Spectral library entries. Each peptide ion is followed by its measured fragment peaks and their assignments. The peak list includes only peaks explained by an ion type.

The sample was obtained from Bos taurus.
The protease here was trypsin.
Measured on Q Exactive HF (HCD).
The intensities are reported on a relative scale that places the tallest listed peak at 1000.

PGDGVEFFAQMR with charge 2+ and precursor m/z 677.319
175.1189 (592) [y1]  270.1076 (804) [b3]  327.1306 (545) [b4]  434.2207 (437) [y3]
652.3198 (522) [y5]  799.3879 (933) [y6]  928.4300 (1000) [y7]  1084.5349 (479) [y9]
Reliability: high